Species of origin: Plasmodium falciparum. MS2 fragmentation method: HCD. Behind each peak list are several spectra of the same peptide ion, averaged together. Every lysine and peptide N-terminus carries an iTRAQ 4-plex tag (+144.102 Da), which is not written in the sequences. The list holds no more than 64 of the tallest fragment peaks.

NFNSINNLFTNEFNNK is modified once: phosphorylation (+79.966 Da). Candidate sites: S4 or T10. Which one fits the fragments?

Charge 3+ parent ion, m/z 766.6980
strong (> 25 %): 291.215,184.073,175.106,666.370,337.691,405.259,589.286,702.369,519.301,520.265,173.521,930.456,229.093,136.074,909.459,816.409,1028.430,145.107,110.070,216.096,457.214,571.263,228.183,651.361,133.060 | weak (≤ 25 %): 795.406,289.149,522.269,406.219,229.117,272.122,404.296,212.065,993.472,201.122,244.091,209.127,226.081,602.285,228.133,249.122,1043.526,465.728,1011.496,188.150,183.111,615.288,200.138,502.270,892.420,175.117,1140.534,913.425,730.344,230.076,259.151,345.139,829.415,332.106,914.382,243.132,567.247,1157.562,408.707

The modification is placed on S4, which gives NFNS(+79.97)INNLFTNEFNNK. The signal assigned to b6 at 914.382, b7 at 1028.430 and y8 at 1157.562 is compatible with S4 and not with T10.

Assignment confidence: 0.99
Labelled peaks: tag ion 145.11; internal IN-28 200.14; internal TN 216.10; internal NE-18 226.08; internal IN 228.13; internal NN 229.09; internal NE 244.09; internal FT 249.12; b1 259.15; y1 291.22; internal TNE 345.14; y2 405.26; b2 406.22; y3 519.30; b3 520.27; b4-98 589.29; y4 666.37; b5-98 702.37; y5 795.41; b6-98 816.41; y6-17 892.42; y6 909.46; b6 914.38; b7-98 930.46; y7-17 993.47; b7 1028.43; b8-98 1043.53; y8-17 1140.53; y8 1157.56